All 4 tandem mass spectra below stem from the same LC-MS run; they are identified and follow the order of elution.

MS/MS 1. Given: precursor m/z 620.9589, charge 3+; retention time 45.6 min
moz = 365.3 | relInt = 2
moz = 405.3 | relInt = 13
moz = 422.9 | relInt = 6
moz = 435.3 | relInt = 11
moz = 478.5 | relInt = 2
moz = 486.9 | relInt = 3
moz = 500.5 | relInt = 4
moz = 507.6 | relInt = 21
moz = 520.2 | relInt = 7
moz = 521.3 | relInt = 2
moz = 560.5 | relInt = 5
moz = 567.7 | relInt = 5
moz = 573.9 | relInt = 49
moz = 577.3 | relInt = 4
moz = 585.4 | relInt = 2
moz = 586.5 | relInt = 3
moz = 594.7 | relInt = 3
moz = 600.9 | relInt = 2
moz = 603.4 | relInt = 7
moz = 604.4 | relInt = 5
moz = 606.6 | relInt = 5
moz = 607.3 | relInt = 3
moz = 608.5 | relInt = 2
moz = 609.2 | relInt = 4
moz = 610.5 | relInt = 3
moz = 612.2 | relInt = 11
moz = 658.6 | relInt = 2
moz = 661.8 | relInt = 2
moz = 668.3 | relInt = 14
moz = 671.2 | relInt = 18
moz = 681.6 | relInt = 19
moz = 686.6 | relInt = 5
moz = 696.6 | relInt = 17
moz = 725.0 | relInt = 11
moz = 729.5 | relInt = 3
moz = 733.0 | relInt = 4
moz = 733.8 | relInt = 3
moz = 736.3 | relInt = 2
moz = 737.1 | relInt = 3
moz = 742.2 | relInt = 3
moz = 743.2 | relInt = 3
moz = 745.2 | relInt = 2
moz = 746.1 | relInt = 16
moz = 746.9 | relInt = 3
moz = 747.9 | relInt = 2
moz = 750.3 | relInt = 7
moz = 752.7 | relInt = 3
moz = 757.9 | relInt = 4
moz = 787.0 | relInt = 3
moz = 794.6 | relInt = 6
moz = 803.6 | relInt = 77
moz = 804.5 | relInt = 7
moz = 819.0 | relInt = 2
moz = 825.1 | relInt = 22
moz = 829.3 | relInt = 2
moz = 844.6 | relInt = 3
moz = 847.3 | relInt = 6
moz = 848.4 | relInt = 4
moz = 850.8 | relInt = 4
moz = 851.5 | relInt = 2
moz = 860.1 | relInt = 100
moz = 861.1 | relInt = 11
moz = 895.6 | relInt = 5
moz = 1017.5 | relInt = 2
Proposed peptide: AAIDEIEFQN[Deamidated]GETHTGK (prob. 95%)
Mods: deamidation on N10; Formula: C79H121N21O31; Error: +0.6 ppm; Measured neutral mass: 1859.855 Da
Annotated peaks: 422.9: y8++; 573.9: y15+++; 681.6: y12++; 729.5: y7; 742.2: b7; 746.1: y13++; 803.6: y14++; 860.1: y15++; 1017.5: b9

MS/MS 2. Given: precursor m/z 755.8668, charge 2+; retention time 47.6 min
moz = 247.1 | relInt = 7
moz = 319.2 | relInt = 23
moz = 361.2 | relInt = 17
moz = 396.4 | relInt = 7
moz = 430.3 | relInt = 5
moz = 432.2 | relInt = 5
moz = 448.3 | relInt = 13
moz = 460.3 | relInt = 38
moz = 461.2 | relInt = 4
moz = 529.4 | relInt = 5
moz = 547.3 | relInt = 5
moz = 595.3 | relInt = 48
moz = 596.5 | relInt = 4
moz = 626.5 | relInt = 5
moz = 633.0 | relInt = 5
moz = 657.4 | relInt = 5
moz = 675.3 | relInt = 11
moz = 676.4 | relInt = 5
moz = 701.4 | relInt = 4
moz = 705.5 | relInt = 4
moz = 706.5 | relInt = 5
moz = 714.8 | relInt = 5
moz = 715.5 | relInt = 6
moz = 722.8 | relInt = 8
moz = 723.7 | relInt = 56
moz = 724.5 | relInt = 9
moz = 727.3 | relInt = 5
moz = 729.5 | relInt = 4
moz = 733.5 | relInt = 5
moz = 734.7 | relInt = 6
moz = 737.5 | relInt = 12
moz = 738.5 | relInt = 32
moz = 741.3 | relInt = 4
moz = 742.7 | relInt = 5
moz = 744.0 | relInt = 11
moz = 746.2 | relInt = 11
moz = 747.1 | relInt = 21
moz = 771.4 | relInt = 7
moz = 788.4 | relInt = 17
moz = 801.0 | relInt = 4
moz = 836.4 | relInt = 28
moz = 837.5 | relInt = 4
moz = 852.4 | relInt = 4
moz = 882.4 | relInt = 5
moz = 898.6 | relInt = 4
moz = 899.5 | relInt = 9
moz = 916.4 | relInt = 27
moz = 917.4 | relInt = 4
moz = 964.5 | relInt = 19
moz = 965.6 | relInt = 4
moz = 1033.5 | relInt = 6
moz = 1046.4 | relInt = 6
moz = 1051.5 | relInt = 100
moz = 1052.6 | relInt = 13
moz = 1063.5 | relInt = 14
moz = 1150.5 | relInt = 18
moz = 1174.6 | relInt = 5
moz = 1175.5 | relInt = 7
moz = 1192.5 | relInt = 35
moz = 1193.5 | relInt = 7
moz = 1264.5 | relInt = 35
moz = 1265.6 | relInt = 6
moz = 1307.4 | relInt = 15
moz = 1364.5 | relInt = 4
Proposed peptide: M[Oxidation]VNVSQLQFEN[Deamidated]GK (prob. 98%)
Mods: oxidation on M1 and deamidation on N11; Formula: C64H103N17O23S; Error: +3.8 ppm; Measured neutral mass: 1509.719 Da
Annotated peaks: 247.1: b2; 319.2: y3; 361.2: b3; 432.2: a4; 448.3: y4; 460.3: b4; 461.2: b4 isotope; 547.3: b5; 595.3: y5; 596.5: y5 isotope; 633.0: y11++; 657.4: b6-H2O; 675.3: b6; 676.4: b6 isotope; 747.1: p-H2O++; 771.4: b7-NH3; 788.4: b7; 836.4: y7; 837.5: y7 isotope; 898.6: b8-H2O; 899.5: b8-NH3; 916.4: b8; 917.4: b8 isotope; 964.5: y8; 965.6: y8 isotope; 1033.5: y9-H2O; 1051.5: y9; 1052.6: y9 isotope; 1063.5: b9; 1150.5: y10; 1174.6: b10-H2O; 1175.5: b10-NH3; 1192.5: b10; 1193.5: b10 isotope; 1264.5: y11; 1265.6: y11 isotope; 1364.5: b12

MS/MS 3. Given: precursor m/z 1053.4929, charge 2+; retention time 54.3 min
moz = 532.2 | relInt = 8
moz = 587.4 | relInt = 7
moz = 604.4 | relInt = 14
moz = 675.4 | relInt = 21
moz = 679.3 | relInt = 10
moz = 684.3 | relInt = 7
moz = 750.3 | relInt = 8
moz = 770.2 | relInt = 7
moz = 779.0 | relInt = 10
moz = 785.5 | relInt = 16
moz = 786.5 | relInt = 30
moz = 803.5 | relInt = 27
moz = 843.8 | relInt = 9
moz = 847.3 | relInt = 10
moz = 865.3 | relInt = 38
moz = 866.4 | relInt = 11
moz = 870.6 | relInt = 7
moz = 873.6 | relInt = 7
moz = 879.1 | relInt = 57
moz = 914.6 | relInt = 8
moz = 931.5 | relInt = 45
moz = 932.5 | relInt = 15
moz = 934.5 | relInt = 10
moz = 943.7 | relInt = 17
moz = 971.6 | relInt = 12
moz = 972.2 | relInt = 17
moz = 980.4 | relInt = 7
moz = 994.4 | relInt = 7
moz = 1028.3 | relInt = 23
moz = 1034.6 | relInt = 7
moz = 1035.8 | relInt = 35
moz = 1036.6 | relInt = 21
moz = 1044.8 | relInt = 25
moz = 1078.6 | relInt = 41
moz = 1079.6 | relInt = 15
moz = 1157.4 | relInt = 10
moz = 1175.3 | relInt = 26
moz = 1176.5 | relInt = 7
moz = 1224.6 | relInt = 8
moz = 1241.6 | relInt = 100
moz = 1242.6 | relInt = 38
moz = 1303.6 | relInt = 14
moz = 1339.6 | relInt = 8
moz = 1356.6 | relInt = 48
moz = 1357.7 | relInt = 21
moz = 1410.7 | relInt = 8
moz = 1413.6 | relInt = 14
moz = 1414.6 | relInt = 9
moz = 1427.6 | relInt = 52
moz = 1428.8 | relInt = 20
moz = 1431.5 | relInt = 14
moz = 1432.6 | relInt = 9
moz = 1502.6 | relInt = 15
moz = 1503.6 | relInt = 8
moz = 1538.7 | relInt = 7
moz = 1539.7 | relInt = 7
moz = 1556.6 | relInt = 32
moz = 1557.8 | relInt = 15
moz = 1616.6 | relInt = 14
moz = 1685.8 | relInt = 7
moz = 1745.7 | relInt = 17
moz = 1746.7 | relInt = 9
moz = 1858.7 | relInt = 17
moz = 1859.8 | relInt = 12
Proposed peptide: YGEAEEAN[Deamidated]YFKQANELTK (prob. 99%)
Mods: deamidation on N8; Formula: C93H136N22O34; Error: +5.8 ppm; Measured neutral mass: 2104.971 Da
Annotated peaks: 532.2: b5-H2O; 587.4: y5-NH3; 604.4: y5; 675.4: y6; 679.3: b6; 750.3: b7; 779.0: y13++; 803.5: y7; 843.8: y14++; 847.3: b8-H2O; 865.3: b8; 866.4: b8 isotope; 873.6: b15++; 879.1: y15++; 914.6: y8-NH3; 931.5: y8; 932.5: y8 isotope; 934.5: y16-H2O++; 943.7: y16++; 972.2: y17++; 980.4: b17++; 1028.3: b9; 1044.8: p-H2O++; 1078.6: y9; 1079.6: y9 isotope; 1157.4: b10-H2O; 1175.3: b10; 1224.6: y10-NH3; 1241.6: y10; 1242.6: y10 isotope; 1303.6: b11; 1339.6: y11-NH3; 1356.6: y11; 1357.7: y11 isotope; 1410.7: y12-NH3; 1413.6: b12-H2O; 1427.6: y12; 1428.8: y12 isotope; 1431.5: b12; 1432.6: b12 isotope; 1502.6: b13; 1503.6: b13 isotope; 1538.7: y13-H2O; 1539.7: y13-NH3; 1556.6: y13; 1557.8: y13 isotope; 1616.6: b14; 1685.8: y14; 1745.7: b15; 1746.7: b15 isotope; 1858.7: b16; 1859.8: b16 isotope

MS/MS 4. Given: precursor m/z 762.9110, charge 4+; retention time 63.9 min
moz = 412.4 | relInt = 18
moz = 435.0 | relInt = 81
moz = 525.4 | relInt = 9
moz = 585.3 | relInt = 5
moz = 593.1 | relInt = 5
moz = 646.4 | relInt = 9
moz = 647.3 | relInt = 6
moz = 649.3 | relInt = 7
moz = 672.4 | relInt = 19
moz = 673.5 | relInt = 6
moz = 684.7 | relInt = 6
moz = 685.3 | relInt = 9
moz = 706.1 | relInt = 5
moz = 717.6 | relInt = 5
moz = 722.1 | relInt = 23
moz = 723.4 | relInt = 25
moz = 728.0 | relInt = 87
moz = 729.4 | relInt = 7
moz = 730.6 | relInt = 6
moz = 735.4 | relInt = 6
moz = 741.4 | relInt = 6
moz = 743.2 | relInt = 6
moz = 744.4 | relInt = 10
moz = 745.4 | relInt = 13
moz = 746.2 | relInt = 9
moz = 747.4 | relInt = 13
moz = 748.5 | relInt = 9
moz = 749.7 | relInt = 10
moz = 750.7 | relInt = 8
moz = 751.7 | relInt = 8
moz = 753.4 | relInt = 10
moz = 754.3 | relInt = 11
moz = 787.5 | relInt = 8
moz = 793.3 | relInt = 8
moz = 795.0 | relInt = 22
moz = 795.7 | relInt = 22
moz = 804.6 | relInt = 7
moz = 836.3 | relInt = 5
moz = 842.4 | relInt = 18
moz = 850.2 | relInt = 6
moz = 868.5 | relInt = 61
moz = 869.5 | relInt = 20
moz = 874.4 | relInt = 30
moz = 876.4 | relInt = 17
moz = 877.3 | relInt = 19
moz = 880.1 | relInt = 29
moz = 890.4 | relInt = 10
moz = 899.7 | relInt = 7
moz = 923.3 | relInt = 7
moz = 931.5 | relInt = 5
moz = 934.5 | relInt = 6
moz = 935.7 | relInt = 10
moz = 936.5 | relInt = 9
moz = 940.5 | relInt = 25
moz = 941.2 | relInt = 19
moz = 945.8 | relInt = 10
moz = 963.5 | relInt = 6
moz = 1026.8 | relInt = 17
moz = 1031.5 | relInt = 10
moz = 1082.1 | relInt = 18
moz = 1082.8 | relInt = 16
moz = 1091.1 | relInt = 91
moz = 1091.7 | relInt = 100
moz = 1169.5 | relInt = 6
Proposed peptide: KFPAEVNLYTKPTVYQN[Deamidated]GEPVFIPAPK (prob. 95%)
Mods: deamidation on N17; Formula: C145H218N32O40; Error: +4.6 ppm; Measured neutral mass: 3047.615 Da
Annotated peaks: 412.4: y4; 435.0: y8++; 525.4: y5; 646.4: b11++; 672.4: y6 or b6; 728.0: b19+++; 745.4: b13++; 795.0: b14++; 842.4: b22+++; 868.5: y8; 869.5: y8 isotope; 876.4: b15++; 931.5: b16-H2O++; 940.5: b16++; 1026.8: b18++; 1082.1: b19-H2O++; 1091.1: b19++; 1169.5: y11

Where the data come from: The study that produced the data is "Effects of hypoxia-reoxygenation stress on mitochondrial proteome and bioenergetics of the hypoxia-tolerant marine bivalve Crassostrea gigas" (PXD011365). Sample organism: Magallana gigas. Recorded for this sample: material: gill mitochondria. Digestion was done with trypsin. Fragmentation mode: CID. Fragment tolerance: 0.5 m/z.